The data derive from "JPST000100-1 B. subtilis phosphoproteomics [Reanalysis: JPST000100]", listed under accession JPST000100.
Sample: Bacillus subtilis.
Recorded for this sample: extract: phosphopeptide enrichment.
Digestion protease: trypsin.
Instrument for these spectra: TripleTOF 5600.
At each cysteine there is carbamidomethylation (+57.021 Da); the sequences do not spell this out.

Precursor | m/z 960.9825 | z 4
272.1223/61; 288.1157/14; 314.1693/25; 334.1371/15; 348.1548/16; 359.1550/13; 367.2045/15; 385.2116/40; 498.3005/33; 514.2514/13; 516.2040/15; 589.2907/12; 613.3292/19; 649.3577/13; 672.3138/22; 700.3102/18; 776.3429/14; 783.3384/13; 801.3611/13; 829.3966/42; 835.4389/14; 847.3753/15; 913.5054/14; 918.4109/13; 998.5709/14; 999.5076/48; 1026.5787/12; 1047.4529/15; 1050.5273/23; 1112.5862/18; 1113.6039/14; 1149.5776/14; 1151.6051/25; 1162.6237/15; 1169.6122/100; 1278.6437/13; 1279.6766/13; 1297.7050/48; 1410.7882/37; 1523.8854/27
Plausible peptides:
#1 AAELEGEFAELNGWEAESEAAILLKGLGISEDLHTK (prob. 0.90)
Precursor mass error: -2.5 ppm | Explained intensity: 81% | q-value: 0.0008 | Order taken from the database: A1-E3, G6-E7, L11-W14, E15-I22, G28-I29, S30-E31, L33-K36
Ion assignments:
m/z 1169.6122: y11
m/z 272.1223: b3
m/z 999.5076: y9
m/z 1297.7050: y12
m/z 829.3966: y7
m/z 385.2116: b4
m/z 1410.7882: y13
m/z 498.3005: y4
m/z 1523.8854: y14
m/z 314.1693: int AEL
m/z 1151.6051: y11-H2O
m/z 672.3138: a7
m/z 613.3292: y5
m/z 1112.5862: y10
m/z 700.3102: b7
m/z 348.1548: int EFA
m/z 334.1371: int GEF
m/z 1162.6237: y22++
m/z 516.2040: int WEAE
m/z 847.3753: b8
m/z 1047.4529: b10
m/z 367.2045: y3-H2O
m/z 288.1157: int AES
m/z 359.1550: int SEAA
m/z 918.4109: b9
m/z 1279.6766: y12-H2O
m/z 649.3577: y12++
m/z 514.2514: b5